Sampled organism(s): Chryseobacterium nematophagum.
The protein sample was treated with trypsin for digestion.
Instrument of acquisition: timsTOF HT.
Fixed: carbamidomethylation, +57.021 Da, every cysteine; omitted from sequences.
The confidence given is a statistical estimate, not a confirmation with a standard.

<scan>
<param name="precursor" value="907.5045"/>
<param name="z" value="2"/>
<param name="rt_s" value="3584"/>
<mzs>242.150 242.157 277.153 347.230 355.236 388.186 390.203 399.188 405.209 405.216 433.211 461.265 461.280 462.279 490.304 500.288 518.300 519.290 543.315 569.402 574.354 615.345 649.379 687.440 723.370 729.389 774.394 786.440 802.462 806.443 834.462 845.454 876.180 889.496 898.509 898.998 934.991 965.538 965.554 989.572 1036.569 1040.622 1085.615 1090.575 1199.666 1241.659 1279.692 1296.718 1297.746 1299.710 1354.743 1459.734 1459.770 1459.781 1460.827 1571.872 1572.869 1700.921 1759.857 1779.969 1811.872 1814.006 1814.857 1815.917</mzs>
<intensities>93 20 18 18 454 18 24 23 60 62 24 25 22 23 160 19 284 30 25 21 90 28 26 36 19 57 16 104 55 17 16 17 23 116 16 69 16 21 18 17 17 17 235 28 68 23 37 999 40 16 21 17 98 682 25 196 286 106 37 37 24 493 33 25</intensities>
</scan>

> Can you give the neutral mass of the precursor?
1812.994 Da; that is (m/z − 1.00728) times 2.

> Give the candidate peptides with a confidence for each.
* IQIYPNPVSDILNVTK, almost certain, 99%

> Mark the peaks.
242.15 = b2; 277.15 = internal-IY; 347.23 = y3; 355.24 = b3; 399.19 = internal-PVSD; 405.22 = internal-QIY; 461.27 = y4; 490.30 = a4; 500.29 = b4-H2O; 518.30 = b4; 543.32 = y10^2; 574.35 = y5; 615.35 = b5; 687.44 = y6; 729.39 = b6; 802.46 = y7; 889.50 = y8; 898.51 = parent-H2O^2; 899.00 = parent-NH3^2; 1085.62 = y10; 1199.67 = y11; 1279.69 = y12-NH3; 1296.72 = y12; 1459.78 = y13; 1572.87 = y14; 1700.92 = y15; 1814.01 = parent

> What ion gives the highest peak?
The ion y12 gives the peak at m/z 1296.718; it corresponds to the last 12 residues (PNPVSDILNVTK), charge 1+.

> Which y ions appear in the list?
y3, y4, y5, y6, y7, y8, y10, y11, y12, y13, y14 and y15.

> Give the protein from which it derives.
T9SS C-terminal target domain-containing protein (D1632_17445, A0A3M7L9E5), residues 919 to 934; the same sequence is also encoded elsewhere (other genes: 1).

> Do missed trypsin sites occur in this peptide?
None.